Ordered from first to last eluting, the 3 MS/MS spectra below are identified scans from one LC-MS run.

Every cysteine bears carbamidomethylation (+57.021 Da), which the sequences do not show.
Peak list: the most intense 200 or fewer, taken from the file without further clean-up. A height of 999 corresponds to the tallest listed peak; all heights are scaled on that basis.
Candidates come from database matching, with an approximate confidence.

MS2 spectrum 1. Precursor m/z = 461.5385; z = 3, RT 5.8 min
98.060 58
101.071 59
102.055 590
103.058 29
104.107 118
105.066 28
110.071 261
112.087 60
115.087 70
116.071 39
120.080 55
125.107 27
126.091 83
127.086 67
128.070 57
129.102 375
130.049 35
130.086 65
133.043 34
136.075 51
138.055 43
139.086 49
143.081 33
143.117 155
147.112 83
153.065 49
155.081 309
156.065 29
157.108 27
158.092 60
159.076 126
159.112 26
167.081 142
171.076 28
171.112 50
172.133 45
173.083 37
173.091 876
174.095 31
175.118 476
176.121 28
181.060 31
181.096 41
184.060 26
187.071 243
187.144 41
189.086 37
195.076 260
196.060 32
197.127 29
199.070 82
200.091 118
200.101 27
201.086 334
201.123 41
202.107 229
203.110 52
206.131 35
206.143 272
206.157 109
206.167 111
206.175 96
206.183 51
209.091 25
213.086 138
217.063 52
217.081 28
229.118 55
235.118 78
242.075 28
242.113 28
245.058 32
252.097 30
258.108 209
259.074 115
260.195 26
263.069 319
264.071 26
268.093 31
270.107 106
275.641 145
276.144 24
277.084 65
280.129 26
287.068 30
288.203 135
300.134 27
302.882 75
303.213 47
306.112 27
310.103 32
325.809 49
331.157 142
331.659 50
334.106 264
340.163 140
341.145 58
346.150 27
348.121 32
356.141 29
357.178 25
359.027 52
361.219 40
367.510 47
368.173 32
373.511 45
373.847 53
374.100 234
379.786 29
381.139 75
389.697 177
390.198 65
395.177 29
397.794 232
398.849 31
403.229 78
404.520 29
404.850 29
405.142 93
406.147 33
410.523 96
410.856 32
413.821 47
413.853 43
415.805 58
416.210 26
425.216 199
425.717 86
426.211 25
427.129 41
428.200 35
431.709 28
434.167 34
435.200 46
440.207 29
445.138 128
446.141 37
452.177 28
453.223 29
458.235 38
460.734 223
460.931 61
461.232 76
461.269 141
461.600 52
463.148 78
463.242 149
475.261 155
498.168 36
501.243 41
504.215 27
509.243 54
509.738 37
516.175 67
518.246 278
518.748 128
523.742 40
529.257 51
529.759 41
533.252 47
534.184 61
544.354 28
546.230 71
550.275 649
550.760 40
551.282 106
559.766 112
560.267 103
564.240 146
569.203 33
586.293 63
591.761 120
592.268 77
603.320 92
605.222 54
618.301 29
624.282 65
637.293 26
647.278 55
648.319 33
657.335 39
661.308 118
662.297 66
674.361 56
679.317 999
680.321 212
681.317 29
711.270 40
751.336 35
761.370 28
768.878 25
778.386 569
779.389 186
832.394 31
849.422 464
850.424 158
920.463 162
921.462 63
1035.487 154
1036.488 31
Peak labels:
102.055 immonium E
103.058 immonium E 13C
112.087 immonium R-NH3
115.087 internal AA-CO
133.043 immonium C(cam)
143.081 internal AA
143.117 internal AV-CO
157.108 y1-H2O
158.092 y1-NH3
159.076 internal DA-CO
171.112 internal AV
173.091 a2
174.095 a2 13C
175.118 y1
176.121 y1 13C
187.071 internal DA
189.086 internal ES-CO
199.070 internal ES-H2O
201.086 b2
201.123 internal VE-CO
217.081 internal ES
229.118 internal VE
258.108 internal DAA
259.074 internal EM(ox)-H2O
263.069 internal M(ox)D
264.071 internal M(ox)D 13C
275.641 y4++
276.144 y4++ 13C
277.084 internal EM(ox)
331.157 y5-H2O++
331.659 y5-H2O++ 13C
334.106 internal M(ox)DA
340.163 y5++
348.121 b3
357.178 internal DAAV
389.697 y6++
390.198 y6++ 13C
405.142 internal M(ox)DAA
406.147 internal M(ox)DAA 13C
416.210 y7-H2O++
425.216 y7++
425.717 y7++ 13C
440.207 prec-CH4SO+++
445.138 b4-H2O
446.141 b4-H2O 13C
463.148 b4
463.242 y3
509.243 y9-H2O++
509.738 y9-NH3++
516.175 b5-H2O
518.246 y9++
518.748 y9++ 13C
533.252 y4-NH3
534.184 b5
550.275 y4
551.282 y4 13C
559.766 y10-CH4SO++
560.267 y10-CH4SO++ 13C
591.761 y10++
592.268 y10++ 13C
605.222 b6
647.278 y11-H2O++
661.308 y5-H2O
662.297 y5-NH3
679.317 y5
680.321 y5 13C
778.386 y6
779.389 y6 13C
832.394 y7-NH3
849.422 y7
850.424 y7 13C
920.463 y8
921.462 y8 13C
1035.487 y9
1036.488 y9 13C
Candidates, best first:
  AEM(ox)DAAVESCKR (confidence 0.99)
Mods: oxidation on M3
Elemental formula: C53H91N17O22S2
Cleavages seen: 9 of 11
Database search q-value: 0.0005
Neutral mass: 1381.594 Da
Probably mixed in: HPEAEM(ox)AQNSVR/3 at m/z 462.21, with b2 235.118, y3 361.219, b4 435.200, y4 475.261, b5 564.240, y5 603.320, y6 674.361, b6 711.270

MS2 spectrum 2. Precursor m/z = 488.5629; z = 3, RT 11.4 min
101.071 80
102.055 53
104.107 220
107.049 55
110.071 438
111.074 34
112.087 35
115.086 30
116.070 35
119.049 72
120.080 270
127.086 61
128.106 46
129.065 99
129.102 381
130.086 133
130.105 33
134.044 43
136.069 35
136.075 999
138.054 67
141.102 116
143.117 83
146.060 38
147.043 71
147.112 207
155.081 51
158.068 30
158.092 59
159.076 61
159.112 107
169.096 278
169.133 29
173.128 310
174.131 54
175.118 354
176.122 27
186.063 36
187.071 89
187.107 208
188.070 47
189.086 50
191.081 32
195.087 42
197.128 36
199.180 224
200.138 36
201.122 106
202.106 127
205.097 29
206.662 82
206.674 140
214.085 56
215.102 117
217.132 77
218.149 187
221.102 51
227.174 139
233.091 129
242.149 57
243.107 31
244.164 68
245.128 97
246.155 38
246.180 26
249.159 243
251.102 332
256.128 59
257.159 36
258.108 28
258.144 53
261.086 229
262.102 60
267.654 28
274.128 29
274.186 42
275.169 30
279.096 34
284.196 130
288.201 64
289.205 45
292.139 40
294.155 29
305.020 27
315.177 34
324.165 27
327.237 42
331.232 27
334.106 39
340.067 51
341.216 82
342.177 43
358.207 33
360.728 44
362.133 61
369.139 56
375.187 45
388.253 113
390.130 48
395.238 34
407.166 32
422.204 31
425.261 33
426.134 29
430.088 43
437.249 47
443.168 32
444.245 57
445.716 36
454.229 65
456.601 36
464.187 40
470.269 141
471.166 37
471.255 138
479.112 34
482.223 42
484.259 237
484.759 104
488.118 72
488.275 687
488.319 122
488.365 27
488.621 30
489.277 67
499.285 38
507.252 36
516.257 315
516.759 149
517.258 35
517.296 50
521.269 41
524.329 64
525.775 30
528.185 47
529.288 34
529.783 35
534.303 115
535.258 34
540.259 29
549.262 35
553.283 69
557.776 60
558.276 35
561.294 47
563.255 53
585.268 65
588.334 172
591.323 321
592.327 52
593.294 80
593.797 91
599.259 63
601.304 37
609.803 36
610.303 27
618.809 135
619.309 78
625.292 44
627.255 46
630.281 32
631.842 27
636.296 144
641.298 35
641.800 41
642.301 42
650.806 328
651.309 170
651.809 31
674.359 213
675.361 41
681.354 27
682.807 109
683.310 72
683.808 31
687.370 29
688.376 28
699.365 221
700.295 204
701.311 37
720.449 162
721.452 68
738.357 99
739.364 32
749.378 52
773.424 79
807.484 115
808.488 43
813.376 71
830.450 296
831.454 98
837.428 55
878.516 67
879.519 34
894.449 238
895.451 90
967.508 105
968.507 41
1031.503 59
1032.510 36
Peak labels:
110.071 immonium H
111.074 immonium H 13C
112.087 immonium R-NH3
136.075 immonium Y
158.092 y1-NH3
175.118 y1
176.122 y1 13C
187.107 a2
215.102 b2
257.159 y2-NH3
258.144 a3
267.654 y4++
274.186 y2
294.155 internal HGV
334.106 internal DAM(ox)
437.249 y3
471.166 internal DAM(ox)H
484.259 y9-CH4SO++
484.759 y9-CH4SO++ 13C
516.257 y9++
516.759 y9++ 13C
517.258 y9++ 13C2
534.303 y4
563.255 b6-CH4SO
591.323 y5
592.327 y5 13C
593.294 y11-CH4SO++
593.797 y11-CH4SO++ 13C
599.259 a6
625.292 y11++
627.255 b6
650.806 y12-CH4SO++
651.309 y12-CH4SO++ 13C
651.809 y12-CH4SO++ 13C2
674.359 y6-CH4SO
675.361 y6-CH4SO 13C
682.807 y12++
683.310 y12++ 13C
683.808 y12++ 13C2
738.357 y6
739.364 y6 13C
773.424 y7-CH4SO
830.450 y8-CH4SO
831.454 y8-CH4SO 13C
837.428 y7
894.449 y8
895.451 y8 13C
967.508 y9-CH4SO
968.507 y9-CH4SO 13C
1031.503 y9
1032.510 y9 13C
Candidates, best first:
  VDAM(ox)HGVM(ox)GPYVR (confidence 0.99)
Mods: oxidation on M4 and oxidation on M8
Elemental formula: C62H98N18O19S2
Cleavages seen: 11 of 12
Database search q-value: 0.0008
Neutral mass: 1462.667 Da

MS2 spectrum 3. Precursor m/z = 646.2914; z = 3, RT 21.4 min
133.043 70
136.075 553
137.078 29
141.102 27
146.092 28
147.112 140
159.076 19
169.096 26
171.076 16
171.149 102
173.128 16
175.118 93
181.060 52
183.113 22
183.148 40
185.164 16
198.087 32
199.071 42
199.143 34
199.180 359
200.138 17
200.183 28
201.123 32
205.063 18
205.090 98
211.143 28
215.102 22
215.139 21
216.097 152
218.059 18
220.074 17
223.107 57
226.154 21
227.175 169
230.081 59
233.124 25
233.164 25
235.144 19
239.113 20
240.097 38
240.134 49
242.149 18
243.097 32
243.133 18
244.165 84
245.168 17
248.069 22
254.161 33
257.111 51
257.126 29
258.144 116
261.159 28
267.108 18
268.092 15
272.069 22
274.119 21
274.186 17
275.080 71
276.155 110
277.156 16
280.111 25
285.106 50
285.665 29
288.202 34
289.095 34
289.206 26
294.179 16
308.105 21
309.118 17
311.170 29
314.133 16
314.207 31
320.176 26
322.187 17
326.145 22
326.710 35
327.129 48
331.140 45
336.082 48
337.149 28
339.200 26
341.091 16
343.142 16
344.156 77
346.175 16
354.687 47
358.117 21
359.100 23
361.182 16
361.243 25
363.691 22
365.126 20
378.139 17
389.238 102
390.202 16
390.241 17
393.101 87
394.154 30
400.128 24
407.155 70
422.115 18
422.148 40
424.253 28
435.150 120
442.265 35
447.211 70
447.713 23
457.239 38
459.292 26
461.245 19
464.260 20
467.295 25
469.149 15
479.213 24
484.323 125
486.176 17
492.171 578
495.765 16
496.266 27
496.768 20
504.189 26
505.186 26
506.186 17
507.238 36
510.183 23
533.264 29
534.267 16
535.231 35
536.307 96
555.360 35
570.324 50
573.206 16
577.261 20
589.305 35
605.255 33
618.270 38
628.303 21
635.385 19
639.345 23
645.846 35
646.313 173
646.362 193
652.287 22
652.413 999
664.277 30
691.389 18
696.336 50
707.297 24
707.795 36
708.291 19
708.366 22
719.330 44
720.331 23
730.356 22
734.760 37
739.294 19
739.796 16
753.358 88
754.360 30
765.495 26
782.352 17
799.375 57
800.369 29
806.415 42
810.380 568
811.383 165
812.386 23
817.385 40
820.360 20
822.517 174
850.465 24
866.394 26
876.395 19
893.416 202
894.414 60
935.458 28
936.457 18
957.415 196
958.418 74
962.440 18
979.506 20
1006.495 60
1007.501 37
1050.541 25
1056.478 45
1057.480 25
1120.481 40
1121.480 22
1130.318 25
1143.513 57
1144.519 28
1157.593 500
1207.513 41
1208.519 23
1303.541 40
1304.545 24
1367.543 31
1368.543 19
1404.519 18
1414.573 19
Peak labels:
133.043 immonium C(cam)
136.075 immonium Y
137.078 immonium Y 13C
147.112 y1
199.180 a2
200.183 a2 13C
227.175 b2
258.144 y2-H2O
275.080 internal GGC
276.155 y2
277.156 y2 13C
314.207 b3
326.145 internal SQQ-H2O
344.156 internal SQQ
365.126 internal GCF
389.238 y3
390.202 internal FLE
390.241 y3 13C
422.115 internal M(ox)GGC
422.148 internal GGCF
424.253 b4-H2O
442.265 b4
447.211 y8-CH4SO++
447.713 y8-CH4SO++ 13C
457.239 internal LSQQ
479.213 y8++
504.189 internal SQQC
536.307 y4
570.324 b5
696.336 y5
730.356 b6
739.294 y12-H2O++
739.796 y12-H2O++ 13C
753.358 y6
754.360 y6 13C
799.375 b7-H2O
810.380 y7
811.383 y7 13C
812.386 y7 13C2
817.385 b7
893.416 y8-CH4SO
894.414 y8-CH4SO 13C
957.415 y8
958.418 y8 13C
962.440 b8-H2O
1056.478 y9-CH4SO
1057.480 y9-CH4SO 13C
1120.481 y9
1121.480 y9 13C
1143.513 y10-CH4SO
1144.519 y10-CH4SO 13C
1207.513 y10
1208.519 y10 13C
1303.541 y11-CH4SO
1304.545 y11-CH4SO 13C
1367.543 y11
1368.543 y11 13C
Candidates, best first:
  LLSQQCSYM(ox)GGCFLEK (confidence 0.99)
Mods: oxidation on M9
Elemental formula: C82H129N21O27S3
Cleavages seen: 14 of 15
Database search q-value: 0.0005
Neutral mass: 1935.852 Da

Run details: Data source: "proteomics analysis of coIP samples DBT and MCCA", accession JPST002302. The sample analysed here came from Mus musculus. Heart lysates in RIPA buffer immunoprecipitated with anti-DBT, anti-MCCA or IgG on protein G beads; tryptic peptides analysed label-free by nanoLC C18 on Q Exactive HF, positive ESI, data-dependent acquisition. Sample conditions: genotype: wild type; treatment: anti-MCCA antibody pull-down. Digestion enzyme: trypsin. The technique used to fragment the peptides was HCD.